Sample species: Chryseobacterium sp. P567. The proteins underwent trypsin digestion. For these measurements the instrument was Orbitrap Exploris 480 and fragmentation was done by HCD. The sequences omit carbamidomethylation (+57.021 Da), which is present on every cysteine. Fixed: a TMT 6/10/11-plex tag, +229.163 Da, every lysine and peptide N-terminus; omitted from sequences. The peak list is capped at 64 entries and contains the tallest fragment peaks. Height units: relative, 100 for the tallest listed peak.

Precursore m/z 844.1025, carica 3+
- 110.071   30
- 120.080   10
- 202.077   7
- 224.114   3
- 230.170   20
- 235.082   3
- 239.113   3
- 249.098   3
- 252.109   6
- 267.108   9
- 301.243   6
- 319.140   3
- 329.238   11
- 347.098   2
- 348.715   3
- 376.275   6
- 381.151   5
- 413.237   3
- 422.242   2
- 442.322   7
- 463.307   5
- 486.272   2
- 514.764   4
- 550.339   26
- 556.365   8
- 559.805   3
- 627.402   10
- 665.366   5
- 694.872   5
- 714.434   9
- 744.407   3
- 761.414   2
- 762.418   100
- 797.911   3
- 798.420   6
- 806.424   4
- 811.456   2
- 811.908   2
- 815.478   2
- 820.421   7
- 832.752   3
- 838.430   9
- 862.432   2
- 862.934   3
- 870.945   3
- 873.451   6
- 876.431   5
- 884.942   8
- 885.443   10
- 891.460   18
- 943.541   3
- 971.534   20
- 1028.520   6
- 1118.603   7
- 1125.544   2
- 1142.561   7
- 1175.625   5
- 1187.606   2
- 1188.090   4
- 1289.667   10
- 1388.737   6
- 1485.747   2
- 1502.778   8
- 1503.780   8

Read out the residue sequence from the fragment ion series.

Neutral precursor mass: 2529.286 Da, from m/z 844.1025 at charge 3+.

y ladder, starting at 19.018 for water plus a proton, read from the C-terminus:
y1 376.275: +357.257 = K(+229.16)
y2 463.307: +87.032 = S
y3 550.339: +87.032 = S
y4 665.366: +115.027 = D
y5 762.418: +97.052 = P
y6 891.460: +129.042 = E
y7 1028.520: +137.060 = H
y8 1142.561: +114.041 = N
Last y ion to MH+: 1387.73 = an unassigned stretch

The b series is read from the N-terminus and starts from a proton (1.007):
b1 329.238: +328.231 = V with the terminal +229.16
b2 442.322: +113.084 = L/I
b3 556.365: +114.043 = N
b4 627.402: +71.037 = A
b5 714.434: +87.032 = S
b7 971.534: +257.100 = a gap that fits A + W, or C(+57.02) + P, or E + Q (order open)
b8 1118.603: +147.069 = F
b9 1175.625: +57.022 = G
b10 1289.667: +114.042 = N
b11 1388.737: +99.070 = V
b12 1502.778: +114.041 = N

Combined: VLNAS[257.100]FGNVNHEPDSSK. These steps give only the mass of each gap. Read L as L or I.

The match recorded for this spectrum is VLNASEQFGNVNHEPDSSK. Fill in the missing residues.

257.100: EQ, 257.101 by calculation
Total: 2529.287 Da calculated, 2529.286 Da from the precursor.

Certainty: confident, 99%
Matched peaks:
y5: 762.418
immonium H: 110.071
y3: 550.339
b7: 971.534
intact tag: 230.170
y6: 891.460
b1: 329.238
immonium F: 120.080
b14^2 13C: 885.443
b4: 627.402
b10: 1289.667
parent-NH3^3: 838.430
b5: 714.434
int. HE: 267.108
b14^2: 884.942
b12 13C: 1503.780
b3: 556.365
b12: 1502.778
b13^2: 820.421
b2: 442.322
b8: 1118.603
y8: 1142.561
y1: 376.275
a1: 301.243
y7: 1028.520
int. NH: 252.109
b11: 1388.737
y6-H2O: 873.451
int. NHE: 381.151
b9: 1175.625
b14-NH3^2: 876.431
y2: 463.307
y4: 665.366
y7^2: 514.764
int. NH-CO: 224.114
y5-H2O: 744.407
int. HE-CO: 239.113
a7: 943.541
int. FGN: 319.140
int. HE-H2O: 249.098
b13-NH3^2: 811.908
b12-NH3: 1485.747
y8-NH3: 1125.544